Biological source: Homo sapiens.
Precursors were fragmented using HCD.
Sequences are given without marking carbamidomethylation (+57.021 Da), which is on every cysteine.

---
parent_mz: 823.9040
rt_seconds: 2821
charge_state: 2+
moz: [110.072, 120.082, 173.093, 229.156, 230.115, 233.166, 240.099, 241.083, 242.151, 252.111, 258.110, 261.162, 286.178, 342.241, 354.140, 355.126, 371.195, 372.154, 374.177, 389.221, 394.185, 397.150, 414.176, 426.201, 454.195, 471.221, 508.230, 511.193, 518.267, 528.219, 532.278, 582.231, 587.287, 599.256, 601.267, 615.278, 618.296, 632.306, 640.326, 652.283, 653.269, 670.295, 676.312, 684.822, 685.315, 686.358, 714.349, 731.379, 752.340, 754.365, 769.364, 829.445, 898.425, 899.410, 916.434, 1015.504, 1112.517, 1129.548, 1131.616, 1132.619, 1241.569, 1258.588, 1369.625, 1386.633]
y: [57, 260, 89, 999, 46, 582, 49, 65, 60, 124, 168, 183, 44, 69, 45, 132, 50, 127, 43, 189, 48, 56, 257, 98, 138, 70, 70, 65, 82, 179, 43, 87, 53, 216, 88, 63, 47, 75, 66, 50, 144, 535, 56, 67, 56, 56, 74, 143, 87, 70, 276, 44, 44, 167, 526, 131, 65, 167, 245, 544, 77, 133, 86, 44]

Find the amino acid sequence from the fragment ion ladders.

At charge 2+, a precursor m/z of 823.9040 gives a neutral mass of 1645.793 Da.

y series, reading in from the C-terminus, initial value water plus a proton (19.018):
y? 414.176: +395.158 = a gap (residues unknown)
y? 528.219: +114.043 = N
y? 599.256: +71.037 = A
y? 670.295: +71.039 = A
y? 769.364: +99.069 = V
y? 916.434: +147.070 = F
y? 1015.504: +99.070 = V
y? 1129.548: +114.044 = N
y? 1258.588: +129.040 = E
From the end of the y ladder to the whole peptide (MH+): 388.21 = a gap (residues unknown)

b ions read from the N-terminal end; the starting point is a proton (1.007):
b2 261.162: +260.155 = a gap that may be F + L/I (this step gives no order)
b3 389.221: +128.059 = Q
b4 518.267: +129.046 = E
b5 632.306: +114.039 = N
b6 731.379: +99.073 = V

The steps fix [260.155 Da]QENVFVAAN[395.158 Da], where a mass stands for residues that they leave open.

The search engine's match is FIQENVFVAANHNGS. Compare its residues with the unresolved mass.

260.155: FI, 260.152 by calculation
395.158: HNGS, 395.155 by calculation
Calculated mass 1645.785 Da; observed 1645.793 Da.

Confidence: 99%
Peak identities: y4 at 414.176, y5 at 528.219, y6 at 599.256, y7 at 670.295, y8 at 769.364, y9 at 916.434, y10 at 1015.504, y11 at 1129.548, y12 at 1258.588, b2 at 261.162, b3 at 389.221, b4 at 518.267, b5 at 632.306, b6 at 731.379, y4-NH3 at 397.150, y5-NH3 at 511.193, y6-NH3 at 582.231, y7-H2O at 652.283, y7-NH3 at 653.269, y8-NH3 at 752.340, y9-H2O at 898.425, y9-NH3 at 899.410, y11-NH3 at 1112.517, y12-NH3 at 1241.569, y13-NH3 at 1369.625, y13-H2O 2+ at 684.822, y13-NH3 2+ at 685.315, b5-NH3 at 615.278, b6-NH3 at 714.349, a2 at 233.166, int(QE-CO) at 230.115, int(QE-H2O) at 240.099, int(IQ) at 242.151, int(NH) at 252.111, int(QE) at 258.110, int(IQE) at 371.195, int(QEN) at 372.154, int(AANH) at 394.185, int(QENV) at 471.221, immonium H at 110.072, immonium F at 120.082